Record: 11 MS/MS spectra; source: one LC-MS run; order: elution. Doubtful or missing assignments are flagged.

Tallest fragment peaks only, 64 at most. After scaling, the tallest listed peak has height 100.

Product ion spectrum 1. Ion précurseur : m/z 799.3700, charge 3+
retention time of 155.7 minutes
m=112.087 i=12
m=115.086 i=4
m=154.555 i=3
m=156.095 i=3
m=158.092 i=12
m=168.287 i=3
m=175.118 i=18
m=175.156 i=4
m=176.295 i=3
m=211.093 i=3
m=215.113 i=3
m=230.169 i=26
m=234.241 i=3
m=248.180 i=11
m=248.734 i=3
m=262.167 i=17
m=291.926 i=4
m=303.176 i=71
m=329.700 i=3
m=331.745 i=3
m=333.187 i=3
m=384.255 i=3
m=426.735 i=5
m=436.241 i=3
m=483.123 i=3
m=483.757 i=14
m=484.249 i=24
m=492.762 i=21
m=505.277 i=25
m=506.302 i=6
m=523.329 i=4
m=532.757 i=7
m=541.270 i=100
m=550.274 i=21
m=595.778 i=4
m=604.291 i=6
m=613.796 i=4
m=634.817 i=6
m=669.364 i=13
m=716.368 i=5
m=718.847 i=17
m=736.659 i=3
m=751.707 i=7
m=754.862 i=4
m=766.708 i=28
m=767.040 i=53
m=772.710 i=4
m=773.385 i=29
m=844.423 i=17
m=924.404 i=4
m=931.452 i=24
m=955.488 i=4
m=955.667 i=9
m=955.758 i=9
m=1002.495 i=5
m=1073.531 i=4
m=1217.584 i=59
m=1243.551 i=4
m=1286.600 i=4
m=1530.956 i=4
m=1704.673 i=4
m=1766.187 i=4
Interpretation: (+229.16)-HRYPS(+79.97)NNGSAASAGGAGLDAGR via the M+1 peak
Match probability: 0.80
Close rivals: (+229.16)-HRYPSNNGS(+79.97)AASAGGAGLDAGR via the M+1 peak 0.05
Precursor neutral mass: 2395.088 Da (M+1 peak)
Peaks accounted for for the leading candidate: y1 175.118, y3 303.176, y8 716.368, y9 773.385, y10 844.423, y11 931.452, y12 1002.495, y13 1073.531, y15 1217.584, b2 523.329, b2++ 262.167, y1-NH3 158.092, y2-NH3 215.113, b2-NH3 506.302, b3-NH3 669.364, b5-H3PO4++ 426.735, b6-H3PO4++ 483.757, b17-NH3++ 924.404, R-NH3 immonium 112.087, tag ion 230.169

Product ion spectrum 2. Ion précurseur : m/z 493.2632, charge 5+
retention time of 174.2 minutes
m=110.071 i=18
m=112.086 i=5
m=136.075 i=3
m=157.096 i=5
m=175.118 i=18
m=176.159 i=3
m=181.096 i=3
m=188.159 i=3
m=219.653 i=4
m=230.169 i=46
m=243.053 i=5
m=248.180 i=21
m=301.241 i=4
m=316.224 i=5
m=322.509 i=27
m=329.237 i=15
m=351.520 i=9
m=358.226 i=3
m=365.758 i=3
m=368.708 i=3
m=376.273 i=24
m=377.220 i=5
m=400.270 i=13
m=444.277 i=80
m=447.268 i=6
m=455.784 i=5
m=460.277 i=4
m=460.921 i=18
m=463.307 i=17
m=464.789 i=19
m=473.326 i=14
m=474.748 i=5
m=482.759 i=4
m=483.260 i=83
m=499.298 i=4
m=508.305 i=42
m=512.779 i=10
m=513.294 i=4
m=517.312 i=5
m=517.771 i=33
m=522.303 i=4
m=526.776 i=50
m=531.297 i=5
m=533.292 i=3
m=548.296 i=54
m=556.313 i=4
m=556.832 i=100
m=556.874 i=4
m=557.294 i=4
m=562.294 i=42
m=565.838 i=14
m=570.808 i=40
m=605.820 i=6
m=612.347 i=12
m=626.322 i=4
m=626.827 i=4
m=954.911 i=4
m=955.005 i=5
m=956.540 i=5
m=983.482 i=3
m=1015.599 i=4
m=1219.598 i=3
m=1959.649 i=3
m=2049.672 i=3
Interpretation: (+229.16)-VHMRPDSAQPSES(+79.97)VK(+229.16)VR via the M+1 peak
Match probability: 0.90
Theoretical neutral mass: 2460.2714 Da | Precursor neutral mass: 2461.280 Da (M+1 peak) | Order not fixed by the main ion series: H2-R4, P5-D6, S11-S13, K15-V16
Peaks accounted for: y1 175.118, y3++ 316.224, y4++ 365.758, y7++ 557.294, y8++ 605.820, b1 329.237, b4++ 377.220, b6++ 483.260, b6+++ 322.509, b7++ 526.776, b7+++ 351.520, b8++ 562.294, b9++ 626.322, y5-H3PO4++ 400.270, y6-H3PO4++ 464.789, y7-H3PO4 1015.599, y7-H3PO4++ 508.305, y8-H3PO4++ 556.832, b4-NH3++ 368.708, b6-NH3++ 474.748, b7-H2O++ 517.771, a1 301.241, H immonium 110.071, R-NH3 immonium 112.086, tag ion 230.169, b9++ M+1 626.827

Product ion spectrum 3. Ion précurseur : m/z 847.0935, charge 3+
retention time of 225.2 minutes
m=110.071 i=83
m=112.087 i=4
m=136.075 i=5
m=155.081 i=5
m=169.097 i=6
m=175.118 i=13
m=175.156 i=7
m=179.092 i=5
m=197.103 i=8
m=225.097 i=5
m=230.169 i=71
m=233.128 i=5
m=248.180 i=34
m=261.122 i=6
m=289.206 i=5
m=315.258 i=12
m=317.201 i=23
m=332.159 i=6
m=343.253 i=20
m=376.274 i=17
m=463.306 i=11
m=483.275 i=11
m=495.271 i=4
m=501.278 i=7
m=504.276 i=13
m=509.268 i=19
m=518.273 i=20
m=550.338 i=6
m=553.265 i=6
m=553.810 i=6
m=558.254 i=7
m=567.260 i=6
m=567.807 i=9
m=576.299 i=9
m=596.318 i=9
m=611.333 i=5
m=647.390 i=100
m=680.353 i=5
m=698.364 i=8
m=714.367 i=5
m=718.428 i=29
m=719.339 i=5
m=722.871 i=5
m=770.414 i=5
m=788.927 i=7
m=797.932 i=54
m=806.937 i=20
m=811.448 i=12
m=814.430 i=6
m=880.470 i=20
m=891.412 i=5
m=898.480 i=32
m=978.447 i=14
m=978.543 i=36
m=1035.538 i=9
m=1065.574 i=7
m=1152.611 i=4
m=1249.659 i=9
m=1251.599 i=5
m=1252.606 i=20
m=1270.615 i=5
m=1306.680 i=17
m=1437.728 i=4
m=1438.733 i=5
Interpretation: (+229.16)-SPS(+79.97)GASLSHVGPSSPYAPSSK(+229.16) via the M+1 peak
Match probability: 0.70
Close rivals: (+229.16)-SPSGAS(+79.97)LSHVGPSSPYAPSSK(+229.16) via the M+1 peak 0.25; (+229.16)-S(+79.97)PSGASLSHVGPSSPYAPSSK(+229.16) via the M+1 peak 0.05
Precursor neutral mass: 2538.259 Da (M+1 peak)
Peaks accounted for for the leading candidate: y1 376.274, y2 463.306, y3 550.338, y4 647.390, y5 718.428, y7 978.543, y8 1065.574, y9 1152.611, y10 1249.659, y11 1306.680, b1 317.201, b9++ 567.260, b3-H3PO4 483.275, b5-H3PO4 611.333, b6-H3PO4 698.364, b7-H3PO4 811.448, b7-H2O 891.412, b8-H3PO4 898.480, b8-H2O 978.447, b9-H3PO4 1035.538, b9-H3PO4++ 518.273, b9-H2O++ 558.254, b10-H3PO4++ 567.807, b11-H3PO4++ 596.318, a1 289.206, internal-GP 155.081, internal-AP 169.097, internal-SH-CO 197.103, internal-SH 225.097, internal-PY-CO 233.128, internal-PY 261.122, internal-PYA 332.159, H immonium 110.071, Y immonium 136.075, tag ion 230.169

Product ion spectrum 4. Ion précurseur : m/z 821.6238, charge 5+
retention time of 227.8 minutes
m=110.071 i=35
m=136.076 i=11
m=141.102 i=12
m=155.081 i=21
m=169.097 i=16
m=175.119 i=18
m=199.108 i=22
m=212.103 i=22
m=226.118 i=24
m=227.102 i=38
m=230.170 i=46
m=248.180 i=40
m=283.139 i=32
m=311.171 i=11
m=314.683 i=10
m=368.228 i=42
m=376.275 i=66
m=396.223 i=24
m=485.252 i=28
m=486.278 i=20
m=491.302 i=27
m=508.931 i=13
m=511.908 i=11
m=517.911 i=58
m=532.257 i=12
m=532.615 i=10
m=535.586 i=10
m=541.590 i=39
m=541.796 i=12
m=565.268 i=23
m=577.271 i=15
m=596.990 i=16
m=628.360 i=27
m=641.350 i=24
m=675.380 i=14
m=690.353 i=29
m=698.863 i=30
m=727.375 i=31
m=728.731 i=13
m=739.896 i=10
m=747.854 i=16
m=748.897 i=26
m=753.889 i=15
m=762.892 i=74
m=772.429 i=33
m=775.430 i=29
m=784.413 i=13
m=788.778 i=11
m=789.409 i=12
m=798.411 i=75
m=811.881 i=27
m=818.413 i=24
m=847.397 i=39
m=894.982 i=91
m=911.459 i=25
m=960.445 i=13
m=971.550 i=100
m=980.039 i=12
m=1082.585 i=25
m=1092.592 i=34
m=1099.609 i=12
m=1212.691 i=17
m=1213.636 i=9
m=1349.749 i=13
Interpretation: (+229.16)-K(+229.16)GGSAS(+79.97)HTDDGAAPEPGAGLPNVEHLQPVFHDK(+229.16) via the M+1 peak
Match probability: 0.45
Close rivals: (+229.16)-K(+229.16)GGS(+79.97)ASHTDDGAAPEPGAGLPNVEHLQPVFHDK(+229.16) via the M+1 peak 0.30; (+229.16)-K(+229.16)GGSASHT(+79.97)DDGAAPEPGAGLPNVEHLQPVFHDK(+229.16) via the M+1 peak 0.10
Precursor neutral mass: 4103.083 Da (M+1 peak)
Peaks accounted for for the leading candidate: y1 376.275, y2 491.302, y3 628.360, y3++ 314.683, y4 775.430, y6 971.550, y6++ 486.278, y7 1099.609, y8 1212.691, y9 1349.749, y9++ 675.380, y10++ 739.896, y13++ 894.982, y13+++ 596.990, y15++ 980.039, y18++ 1092.592, y18+++ 728.731, b10++ 747.854, b11+++ 517.911, b12++ 811.881, b12+++ 541.590, b13++ 847.397, b13+++ 565.268, b15++ 960.445, y7-NH3 1082.585, y7-NH3++ 541.796, b9-H3PO4++ 641.350, b10-H3PO4++ 698.863, b11-H3PO4++ 727.375, b12-H3PO4++ 762.892, b13-H3PO4++ 798.411, b15-H3PO4++ 911.459, internal-AP-CO 141.102, internal-PG 155.081, internal-AP 169.097, internal-PE-CO 199.108, internal-PN 212.103, internal-QP 226.118, internal-PE 227.102, internal-PGAG 283.139, internal-PNV 311.171, internal-PGAGL 396.223, internal-PNVEH 577.271, internal-PNVEHL 690.353, H immonium 110.071, tag ion 230.170

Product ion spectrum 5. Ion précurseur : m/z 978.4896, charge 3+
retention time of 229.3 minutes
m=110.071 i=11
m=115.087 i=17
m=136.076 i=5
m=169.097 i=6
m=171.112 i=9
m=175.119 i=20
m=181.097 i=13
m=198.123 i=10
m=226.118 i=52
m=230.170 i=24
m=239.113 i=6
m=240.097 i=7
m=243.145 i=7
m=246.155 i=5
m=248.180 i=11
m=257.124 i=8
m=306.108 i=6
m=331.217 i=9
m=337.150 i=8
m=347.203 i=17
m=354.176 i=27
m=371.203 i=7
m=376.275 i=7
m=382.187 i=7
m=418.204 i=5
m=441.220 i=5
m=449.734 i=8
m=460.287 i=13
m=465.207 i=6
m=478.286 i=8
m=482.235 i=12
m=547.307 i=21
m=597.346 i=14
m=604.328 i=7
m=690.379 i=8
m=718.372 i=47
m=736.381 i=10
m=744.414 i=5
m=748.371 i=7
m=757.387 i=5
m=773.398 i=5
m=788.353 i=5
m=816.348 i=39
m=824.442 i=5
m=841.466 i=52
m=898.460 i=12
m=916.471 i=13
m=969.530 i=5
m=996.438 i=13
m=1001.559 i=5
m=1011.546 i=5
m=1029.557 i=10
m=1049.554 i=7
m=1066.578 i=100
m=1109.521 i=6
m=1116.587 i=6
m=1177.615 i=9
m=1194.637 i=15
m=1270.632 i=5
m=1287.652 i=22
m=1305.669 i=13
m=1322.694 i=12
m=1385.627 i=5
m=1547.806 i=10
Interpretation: (+229.16)-TFS(+79.97)GNPTISGNPQQQPQPFHITAR via the M+1 peak
Match probability: 0.90
Theoretical neutral mass: 2931.4232 Da | Precursor neutral mass: 2932.447 Da (M+1 peak) | Order not fixed by the main ion series: S3-N5, P6-N11, P12-Q13
Peaks accounted for: y1 175.119, y2 246.155, y3 347.203, y4 460.287, y5 597.346, y6 744.414, y7 841.466, y8 969.530, y9 1066.578, y10 1194.637, y11 1322.694, y13 1547.806, b1 331.217, b2 478.286, b5 816.348, b11 1385.627, y7-NH3 824.442, y9-NH3 1049.554, y10-NH3 1177.615, y11-NH3 1305.669, b3-H3PO4 547.307, b4-H3PO4 604.328, b5-H3PO4 718.372, b7-H3PO4 916.471, b7-H2O 996.438, b8-H3PO4 1029.557, b8-H2O 1109.521, b9-H3PO4 1116.587, b11-H3PO4 1287.652, a5 788.353, internal-PQ-CO 198.123, internal-PQ 226.118, internal-QQ 257.124, internal-PQQ 354.176, internal-PFH 382.187, internal-PQQQ 482.235, H immonium 110.071, tag ion 230.170

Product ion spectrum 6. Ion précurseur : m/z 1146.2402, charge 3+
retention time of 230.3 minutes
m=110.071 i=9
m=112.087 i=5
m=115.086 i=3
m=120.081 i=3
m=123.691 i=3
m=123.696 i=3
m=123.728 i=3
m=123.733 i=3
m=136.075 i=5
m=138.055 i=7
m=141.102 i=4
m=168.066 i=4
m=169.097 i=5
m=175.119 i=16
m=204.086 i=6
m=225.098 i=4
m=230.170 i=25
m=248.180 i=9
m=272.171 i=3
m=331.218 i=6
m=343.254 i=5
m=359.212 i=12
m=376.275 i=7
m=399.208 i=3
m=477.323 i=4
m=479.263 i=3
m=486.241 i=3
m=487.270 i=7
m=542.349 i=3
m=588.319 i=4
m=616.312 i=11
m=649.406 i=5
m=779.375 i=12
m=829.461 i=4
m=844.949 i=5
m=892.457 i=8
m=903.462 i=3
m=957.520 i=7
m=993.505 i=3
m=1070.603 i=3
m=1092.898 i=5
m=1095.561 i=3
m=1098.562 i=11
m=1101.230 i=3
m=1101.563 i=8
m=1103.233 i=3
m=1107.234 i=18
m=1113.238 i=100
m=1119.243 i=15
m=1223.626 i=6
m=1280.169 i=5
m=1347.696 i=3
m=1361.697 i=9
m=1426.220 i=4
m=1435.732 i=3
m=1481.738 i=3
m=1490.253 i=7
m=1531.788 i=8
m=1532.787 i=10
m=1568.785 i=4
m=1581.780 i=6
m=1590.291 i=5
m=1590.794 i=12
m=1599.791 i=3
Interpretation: (+229.16)-EQEYLTT(+79.97)ASLTNSRPSTALQATLYSHSR via the M+2 peak
Match probability: 0.60
Close rivals: (+229.16)-EQEYLTTAS(+79.97)LTNSRPSTALQATLYSHSR via the M+2 peak 0.10; (+229.16)-EQEYLTTASLTNS(+79.97)RPSTALQATLYSHSR via the M+2 peak 0.05; (+229.16)-EQEYLT(+79.97)TASLTNSRPSTALQATLYSHSR via the M+2 peak 0.05
Precursor neutral mass: 3435.699 Da (M+2 peak)
Peaks accounted for for the leading candidate: y1 175.119, y3 399.208, y4 486.241, y12 1347.696, y14 1531.788, y20++ 1095.561, b1 359.212, b2 487.270, b3 616.312, b4 779.375, b5 892.457, b6 993.505, b14-H3PO4++ 903.462, b27-H3PO4++ 1581.780, a1 331.218, H immonium 110.071, R-NH3 immonium 112.087, Y immonium 136.075, tag ion 230.170, y14 M+1 1532.787

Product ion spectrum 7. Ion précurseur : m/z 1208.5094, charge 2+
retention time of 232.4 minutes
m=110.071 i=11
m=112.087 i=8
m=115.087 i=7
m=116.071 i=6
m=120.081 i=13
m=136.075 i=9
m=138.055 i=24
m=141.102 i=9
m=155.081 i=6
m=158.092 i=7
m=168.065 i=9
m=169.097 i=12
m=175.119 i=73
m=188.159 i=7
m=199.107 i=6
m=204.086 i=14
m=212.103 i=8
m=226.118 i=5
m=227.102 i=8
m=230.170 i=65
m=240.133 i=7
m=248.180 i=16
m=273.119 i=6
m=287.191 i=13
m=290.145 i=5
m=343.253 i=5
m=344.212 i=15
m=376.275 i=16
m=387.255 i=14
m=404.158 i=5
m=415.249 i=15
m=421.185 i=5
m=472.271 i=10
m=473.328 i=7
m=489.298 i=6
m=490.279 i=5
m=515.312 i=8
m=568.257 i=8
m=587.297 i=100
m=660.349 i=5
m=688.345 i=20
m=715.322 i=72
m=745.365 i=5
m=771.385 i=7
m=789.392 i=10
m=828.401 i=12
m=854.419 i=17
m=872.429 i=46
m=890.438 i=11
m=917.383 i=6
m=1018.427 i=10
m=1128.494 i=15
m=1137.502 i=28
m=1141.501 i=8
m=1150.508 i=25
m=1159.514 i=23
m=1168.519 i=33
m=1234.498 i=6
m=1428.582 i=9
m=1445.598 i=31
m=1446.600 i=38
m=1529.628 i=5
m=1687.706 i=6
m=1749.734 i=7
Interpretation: (+229.16)-GGAGDTTT(+79.97)PNSETSDFFMDR via the M+1 peak
Match probability: 0.95
Theoretical neutral mass: 2413.9936 Da | Precursor neutral mass: 2415.004 Da (M+1 peak) | Order not fixed by the main ion series: P9-N10, S11-E12, S14-D15
Peaks accounted for: y1 175.119, y2 290.145, y3 421.185, y4 568.257, y5 715.322, y7 917.383, y8 1018.427, y10 1234.498, y12 1445.598, b1 287.191, b2 344.212, b3 415.249, b4 472.271, b5 587.297, b6 688.345, b7 789.392, y1-NH3 158.092, y2-NH3 273.119, y3-NH3 404.158, y12-NH3 1428.582, b7-H2O 771.385, b8-H3PO4 872.429, a3 387.255, a6 660.349, internal-PN 212.103, R-NH3 immonium 112.087, F immonium 120.081, tag ion 230.170, y12 M+1 1446.600

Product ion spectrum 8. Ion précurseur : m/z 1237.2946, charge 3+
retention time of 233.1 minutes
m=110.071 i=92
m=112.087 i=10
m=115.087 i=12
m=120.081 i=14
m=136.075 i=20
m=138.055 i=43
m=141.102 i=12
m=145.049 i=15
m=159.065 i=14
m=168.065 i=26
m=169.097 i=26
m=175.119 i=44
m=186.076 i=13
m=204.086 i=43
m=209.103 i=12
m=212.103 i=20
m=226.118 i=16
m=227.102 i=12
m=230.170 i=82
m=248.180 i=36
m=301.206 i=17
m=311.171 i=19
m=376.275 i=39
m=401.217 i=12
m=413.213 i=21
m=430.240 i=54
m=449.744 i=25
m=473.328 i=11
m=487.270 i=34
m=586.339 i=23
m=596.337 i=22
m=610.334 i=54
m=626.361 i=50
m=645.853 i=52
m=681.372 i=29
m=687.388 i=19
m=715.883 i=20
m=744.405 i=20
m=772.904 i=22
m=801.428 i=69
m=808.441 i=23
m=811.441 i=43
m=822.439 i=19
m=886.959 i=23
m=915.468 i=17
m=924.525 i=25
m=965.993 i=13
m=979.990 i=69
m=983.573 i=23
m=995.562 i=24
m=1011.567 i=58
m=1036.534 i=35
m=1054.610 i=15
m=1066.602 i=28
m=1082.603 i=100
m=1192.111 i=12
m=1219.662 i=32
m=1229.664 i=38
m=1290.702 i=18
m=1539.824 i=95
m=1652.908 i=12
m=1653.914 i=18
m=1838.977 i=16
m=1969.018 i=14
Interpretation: (+229.16)-AGEVTGGPLAHAAS(+79.97)GGVEGELPNVYAALGQPVPASR via the M+1 peak
Match probability: 0.99
Theoretical neutral mass: 3707.8511 Da | Precursor neutral mass: 3708.862 Da (M+1 peak) | Order not fixed by the main ion series: G2-E3, P8-L9, S14-E18, G19-E20, P22-V24, G29-Q30, P31-V32, P33-S35
Peaks accounted for: y1 175.119, y4 430.240, y6 626.361, y8 811.441, y9 924.525, y10 995.562, y11 1066.602, y12 1229.664, y15 1539.824, y16 1652.908, y18 1838.977, b1 301.206, b3 487.270, b4 586.339, b5 687.388, b6 744.405, b7 801.428, b9 1011.567, b10 1082.603, b11 1219.662, b11++ 610.334, b12 1290.702, b12++ 645.853, b13++ 681.372, y4-NH3 413.213, b14-H3PO4++ 715.883, b16-H3PO4++ 772.904, b17-H3PO4++ 822.439, b18-H3PO4++ 886.959, b19-H3PO4++ 915.468, b20-H3PO4++ 979.990, b21-H3PO4++ 1036.534, a9 983.573, a10 1054.610, internal-PA-CO 141.102, internal-PA 169.097, internal-AH 209.103, internal-PN 212.103, internal-QP 226.118, internal-PNV 311.171, H immonium 110.071, R-NH3 immonium 112.087, Y immonium 136.075, tag ion 230.170, y16 M+1 1653.914

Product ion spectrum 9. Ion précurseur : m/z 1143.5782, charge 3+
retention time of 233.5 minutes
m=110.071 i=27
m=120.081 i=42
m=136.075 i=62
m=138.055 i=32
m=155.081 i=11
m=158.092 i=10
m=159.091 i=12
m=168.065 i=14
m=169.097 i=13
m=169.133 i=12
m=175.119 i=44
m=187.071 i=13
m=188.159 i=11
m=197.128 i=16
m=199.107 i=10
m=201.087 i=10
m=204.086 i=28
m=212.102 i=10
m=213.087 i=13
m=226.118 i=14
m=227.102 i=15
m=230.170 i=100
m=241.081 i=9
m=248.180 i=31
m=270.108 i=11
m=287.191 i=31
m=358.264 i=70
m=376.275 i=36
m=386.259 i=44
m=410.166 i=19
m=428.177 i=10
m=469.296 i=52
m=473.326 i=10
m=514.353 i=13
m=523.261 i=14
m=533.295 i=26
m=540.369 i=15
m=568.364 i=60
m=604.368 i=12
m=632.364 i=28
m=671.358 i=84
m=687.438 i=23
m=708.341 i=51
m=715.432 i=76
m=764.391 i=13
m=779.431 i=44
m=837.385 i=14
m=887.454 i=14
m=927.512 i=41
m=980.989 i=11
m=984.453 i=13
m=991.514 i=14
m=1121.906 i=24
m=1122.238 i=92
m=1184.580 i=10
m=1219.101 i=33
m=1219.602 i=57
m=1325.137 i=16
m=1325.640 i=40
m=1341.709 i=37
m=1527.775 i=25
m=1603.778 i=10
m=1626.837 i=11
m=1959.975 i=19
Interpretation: (+229.16)-GVM(+15.99)VFPDGGTYVGEFVADK(+229.16)FEGQGQYR via the M+1 peak
Match probability: 0.99
Theoretical neutral mass: 3426.6960 Da | Precursor neutral mass: 3427.713 Da (M+1 peak) | Order not fixed by the main ion series: P6-D7, G8-V12, G13-E14, A17-D18, G22-Q23, G24-Y26
Peaks accounted for: y1 175.119, y4 523.261, y6 708.341, y7 837.385, y8 984.453, y9 1341.709, y9++ 671.358, y11 1527.775, y11++ 764.391, y12 1626.837, y13++ 887.454, y15 1959.975, y20++ 1219.101, y22++ 1325.137, b1 287.191, b2 386.259, b3 533.295, b4 632.364, b5 779.431, b7 991.514, y1-NH3 158.092, b3-CH4SO 469.296, b4-CH4SO 568.364, b5-CH4SO 715.432, b7-CH4SO 927.512, a2 358.264, a4 604.368, p-CH4SO+++ 1121.906, internal-GE 187.071, internal-PD 213.087, internal-PDG 270.108, internal-PDGGT 428.177, F immonium 120.081, Y immonium 136.075, tag ion 230.170, p-CH4SO+++ M+1 1122.238, y20++ M+1 1219.602, y22++ M+1 1325.640

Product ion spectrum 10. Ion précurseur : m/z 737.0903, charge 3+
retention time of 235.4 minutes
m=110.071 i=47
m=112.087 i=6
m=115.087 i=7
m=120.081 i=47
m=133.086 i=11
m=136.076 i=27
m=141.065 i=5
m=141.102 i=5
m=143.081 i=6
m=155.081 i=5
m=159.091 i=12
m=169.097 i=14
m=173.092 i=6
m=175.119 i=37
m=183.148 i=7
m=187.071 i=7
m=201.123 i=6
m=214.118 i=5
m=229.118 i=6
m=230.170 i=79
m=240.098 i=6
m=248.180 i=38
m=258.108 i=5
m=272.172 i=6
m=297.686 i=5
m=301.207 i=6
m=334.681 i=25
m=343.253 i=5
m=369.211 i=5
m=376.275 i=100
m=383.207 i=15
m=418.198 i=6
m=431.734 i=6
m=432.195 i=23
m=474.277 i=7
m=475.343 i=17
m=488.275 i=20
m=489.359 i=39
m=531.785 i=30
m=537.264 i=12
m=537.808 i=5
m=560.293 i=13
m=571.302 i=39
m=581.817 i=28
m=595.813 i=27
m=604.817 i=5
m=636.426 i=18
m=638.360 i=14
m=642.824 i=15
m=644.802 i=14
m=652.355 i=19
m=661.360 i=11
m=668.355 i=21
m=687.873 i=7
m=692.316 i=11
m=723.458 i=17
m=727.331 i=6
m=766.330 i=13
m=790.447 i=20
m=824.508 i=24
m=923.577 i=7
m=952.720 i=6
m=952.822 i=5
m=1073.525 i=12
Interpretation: (+229.16)-SANS(+79.97)PPPLVLVTSFLK(+229.16) via the M+1 peak
Match probability: 0.95
Theoretical neutral mass: 2207.2373 Da | Precursor neutral mass: 2208.249 Da (M+1 peak) | Order not fixed by the main ion series: S1-P5, P6-L8, V9-L10
Peaks accounted for: y1 376.275, y2 489.359, y3 636.426, y4 723.458, y5 824.508, y6 923.577, b5 766.330, b8 1073.525, b4-H3PO4 571.302, b5-H3PO4 668.355, F immonium 120.081, tag ion 230.170

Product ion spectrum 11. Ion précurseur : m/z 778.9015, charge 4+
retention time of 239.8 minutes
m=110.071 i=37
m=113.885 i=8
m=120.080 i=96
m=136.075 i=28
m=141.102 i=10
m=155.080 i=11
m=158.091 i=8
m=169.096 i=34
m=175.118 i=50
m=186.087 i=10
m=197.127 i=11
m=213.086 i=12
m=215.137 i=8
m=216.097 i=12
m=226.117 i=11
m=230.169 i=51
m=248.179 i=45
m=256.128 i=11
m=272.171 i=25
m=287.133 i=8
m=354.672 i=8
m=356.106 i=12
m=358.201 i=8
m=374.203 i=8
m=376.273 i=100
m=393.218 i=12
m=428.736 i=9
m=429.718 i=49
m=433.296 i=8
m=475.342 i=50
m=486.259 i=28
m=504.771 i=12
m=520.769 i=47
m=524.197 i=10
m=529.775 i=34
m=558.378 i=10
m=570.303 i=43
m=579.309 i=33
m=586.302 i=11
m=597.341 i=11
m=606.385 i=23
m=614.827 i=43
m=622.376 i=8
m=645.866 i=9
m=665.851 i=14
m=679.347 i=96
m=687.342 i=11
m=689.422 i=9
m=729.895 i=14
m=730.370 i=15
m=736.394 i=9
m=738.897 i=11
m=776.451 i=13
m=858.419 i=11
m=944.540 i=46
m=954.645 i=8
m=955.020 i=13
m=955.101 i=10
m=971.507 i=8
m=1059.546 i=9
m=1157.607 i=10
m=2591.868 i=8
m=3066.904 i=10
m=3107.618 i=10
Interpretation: (+229.16)-AYHEQLSVAEITNAAFEPASM(+15.99)MVK(+229.16) via the M+1 peak
Match probability: 0.50
Close rivals: (+229.16)-AYHEQLSVAEITN(+0.98)AAFEPASM(+15.99)MVK(+229.16) 0.30; (+229.16)-AYHEQLSVAEITNAAFEPASMM(+15.99)VK(+229.16) via the M+1 peak 0.10
Precursor neutral mass: 3111.577 Da (M+1 peak)
Peaks accounted for for the leading candidate: y1 376.273, y2 475.342, y3 606.385, y7++ 504.771, b4 730.370, b5 858.419, b5++ 429.718, b6 971.507, b6++ 486.259, b7++ 529.775, b8 1157.607, b8++ 579.309, b9++ 614.827, b10++ 679.347, y4-CH4SO 689.422, y4-NH3 736.394, y5-CH4SO 776.451, y7-CH4SO 944.540, b7-H2O++ 520.769, b8-H2O++ 570.303, internal-PA-CO 141.102, internal-NA-CO 158.091, internal-PA 169.096, internal-NA 186.087, internal-IT-H2O 197.127, internal-IT 215.137, internal-TN 216.097, internal-PAS 256.128, internal-TNA 287.133, H immonium 110.071, F immonium 120.080, Y immonium 136.075, tag ion 230.169

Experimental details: Biological source: Chlamydomonas reinhardtii. Conditions of this sample: method: TMT 6-plex, Q Exactive Plus. Protein digestion was performed with trypsin. Acquired with HCD fragmentation.